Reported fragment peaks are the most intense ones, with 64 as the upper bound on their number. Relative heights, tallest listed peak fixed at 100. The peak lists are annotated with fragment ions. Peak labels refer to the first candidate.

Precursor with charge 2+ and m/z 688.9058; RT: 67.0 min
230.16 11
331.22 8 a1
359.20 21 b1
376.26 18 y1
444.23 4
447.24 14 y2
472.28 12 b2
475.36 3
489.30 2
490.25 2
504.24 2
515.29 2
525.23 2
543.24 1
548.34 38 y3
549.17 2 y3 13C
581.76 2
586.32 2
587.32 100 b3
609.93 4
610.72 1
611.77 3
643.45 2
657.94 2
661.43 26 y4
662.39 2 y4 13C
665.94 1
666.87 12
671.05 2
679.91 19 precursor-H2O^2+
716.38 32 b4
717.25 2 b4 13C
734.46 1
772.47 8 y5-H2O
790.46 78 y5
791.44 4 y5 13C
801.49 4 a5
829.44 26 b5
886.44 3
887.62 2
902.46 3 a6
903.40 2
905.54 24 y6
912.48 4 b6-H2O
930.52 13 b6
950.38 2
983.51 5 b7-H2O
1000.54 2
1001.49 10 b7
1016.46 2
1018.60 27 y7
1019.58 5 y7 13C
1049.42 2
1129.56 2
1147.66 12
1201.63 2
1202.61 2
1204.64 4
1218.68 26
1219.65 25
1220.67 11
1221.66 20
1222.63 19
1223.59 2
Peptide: (tmt)-ELDEITAK(tmt)
Confidence in the match: 0.99
Not ruled out: none
Modified residues: a TMT 6/10/11-plex tag on the N-terminus and a TMT 6/10/11-plex tag on K8
Share of listed intensity explained: 72%

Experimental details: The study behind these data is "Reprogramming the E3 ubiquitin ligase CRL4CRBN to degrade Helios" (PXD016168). This sample is of Homo sapiens origin. Sample conditions: run type: fraction series; strain: Jurkat; material: cells; health: T-cell acute lymphoblastic leukemia cell line; time: 4 hours; tmt channels: vehicle (DMSO) x3, ALV1 1 µM, ALV2 1 µM; fraction: 1. Protein digestion was performed with trypsin. The fragmentation method was CID, and the measurements were made on Orbitrap Fusion Lumos. Fragment tolerance: 0.5 m/z.